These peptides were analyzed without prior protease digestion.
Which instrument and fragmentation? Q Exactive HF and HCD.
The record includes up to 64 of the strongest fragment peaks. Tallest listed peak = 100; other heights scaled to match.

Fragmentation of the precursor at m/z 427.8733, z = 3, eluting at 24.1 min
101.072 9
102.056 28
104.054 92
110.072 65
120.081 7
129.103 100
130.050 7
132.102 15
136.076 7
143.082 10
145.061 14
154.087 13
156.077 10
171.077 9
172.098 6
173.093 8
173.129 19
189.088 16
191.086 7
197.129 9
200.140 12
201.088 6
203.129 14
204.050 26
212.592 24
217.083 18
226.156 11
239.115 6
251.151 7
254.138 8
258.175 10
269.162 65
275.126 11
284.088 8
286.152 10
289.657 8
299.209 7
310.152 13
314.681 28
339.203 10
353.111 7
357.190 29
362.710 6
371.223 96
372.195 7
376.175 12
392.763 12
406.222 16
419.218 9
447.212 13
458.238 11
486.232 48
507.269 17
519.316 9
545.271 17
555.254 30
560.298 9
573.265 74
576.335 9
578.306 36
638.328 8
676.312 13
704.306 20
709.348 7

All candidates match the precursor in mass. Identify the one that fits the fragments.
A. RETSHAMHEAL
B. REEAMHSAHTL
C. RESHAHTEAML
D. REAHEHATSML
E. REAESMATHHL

E
How many b and y ions does each candidate match? 2 for A, 3 for B, 2 for C, 3 for D and 13 for E.

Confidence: high, 99%
Peak annotations: 132.102 y1, 269.162 y2, 406.222 y3, 507.269 y4, 254.138 y4(2+), 578.306 y5, 289.657 y5(2+), 709.348 y6, 286.152 b2, 357.190 b3, 486.232 b4, 573.265 b5, 704.306 b6, 251.151 y2-18, 560.298 y5-18, 555.254 b5-18, 458.238 a4, 545.271 a5, 676.312 a6, 173.093 internal-AT, 189.088 internal-ES-28, 201.088 internal-EA, 217.083 internal-ES, 239.115 internal-TH, 275.126 internal-HH, 310.152 internal-ATH, 376.175 internal-THH, 447.212 internal-ATHH, 102.056 Imm-E, 104.054 Imm-M, 110.072 Imm-H